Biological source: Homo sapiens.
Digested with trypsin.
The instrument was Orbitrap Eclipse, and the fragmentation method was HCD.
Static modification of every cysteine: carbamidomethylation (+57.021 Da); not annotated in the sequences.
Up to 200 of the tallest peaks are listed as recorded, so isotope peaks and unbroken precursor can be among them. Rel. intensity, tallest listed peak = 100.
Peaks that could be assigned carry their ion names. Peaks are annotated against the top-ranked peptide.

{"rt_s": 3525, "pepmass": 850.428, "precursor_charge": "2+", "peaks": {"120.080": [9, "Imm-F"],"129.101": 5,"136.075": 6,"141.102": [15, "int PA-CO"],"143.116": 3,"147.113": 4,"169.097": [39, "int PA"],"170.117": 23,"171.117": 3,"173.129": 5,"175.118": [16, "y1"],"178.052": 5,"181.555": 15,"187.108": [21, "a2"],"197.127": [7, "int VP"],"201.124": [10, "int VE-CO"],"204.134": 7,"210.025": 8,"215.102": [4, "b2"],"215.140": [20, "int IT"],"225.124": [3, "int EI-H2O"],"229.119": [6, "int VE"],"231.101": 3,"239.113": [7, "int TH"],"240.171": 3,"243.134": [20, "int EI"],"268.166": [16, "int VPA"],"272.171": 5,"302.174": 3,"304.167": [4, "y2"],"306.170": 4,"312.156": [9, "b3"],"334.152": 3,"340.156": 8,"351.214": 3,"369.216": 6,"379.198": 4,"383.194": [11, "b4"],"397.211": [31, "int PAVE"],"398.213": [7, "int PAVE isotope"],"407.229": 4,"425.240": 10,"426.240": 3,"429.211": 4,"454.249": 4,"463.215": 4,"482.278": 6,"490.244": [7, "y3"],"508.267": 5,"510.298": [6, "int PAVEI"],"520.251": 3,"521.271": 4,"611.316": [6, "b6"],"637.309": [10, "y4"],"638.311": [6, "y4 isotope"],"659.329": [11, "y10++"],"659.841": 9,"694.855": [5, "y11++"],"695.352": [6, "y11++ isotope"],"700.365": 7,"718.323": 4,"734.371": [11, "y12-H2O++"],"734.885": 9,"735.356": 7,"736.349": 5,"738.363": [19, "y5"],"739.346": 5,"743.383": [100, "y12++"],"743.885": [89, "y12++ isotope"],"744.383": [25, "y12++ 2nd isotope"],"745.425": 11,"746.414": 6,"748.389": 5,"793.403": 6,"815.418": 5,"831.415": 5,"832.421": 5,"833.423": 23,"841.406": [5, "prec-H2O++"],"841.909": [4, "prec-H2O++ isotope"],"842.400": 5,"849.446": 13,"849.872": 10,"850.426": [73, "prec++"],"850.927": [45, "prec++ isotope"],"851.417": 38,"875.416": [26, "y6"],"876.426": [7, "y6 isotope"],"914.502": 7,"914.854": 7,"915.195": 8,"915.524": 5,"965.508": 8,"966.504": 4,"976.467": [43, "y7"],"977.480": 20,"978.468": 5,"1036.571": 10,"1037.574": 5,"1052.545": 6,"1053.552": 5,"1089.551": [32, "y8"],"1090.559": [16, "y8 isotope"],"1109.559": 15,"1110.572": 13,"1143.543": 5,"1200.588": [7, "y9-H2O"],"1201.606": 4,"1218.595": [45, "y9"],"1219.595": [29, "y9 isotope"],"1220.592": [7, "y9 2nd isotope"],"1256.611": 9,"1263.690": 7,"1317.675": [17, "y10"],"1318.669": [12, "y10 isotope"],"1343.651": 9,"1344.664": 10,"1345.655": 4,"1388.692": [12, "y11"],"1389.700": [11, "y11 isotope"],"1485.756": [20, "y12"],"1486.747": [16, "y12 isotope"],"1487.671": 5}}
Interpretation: DVPAVEITHTFWER (0.99)
Bond coverage: 12 of 13
Protein: Amine oxidase [flavin-containing] A (MAOA, P21397)
Protein positions: 480-493
Observed mass: 1698.841 Da
Order not shown by the fragments: D1-V2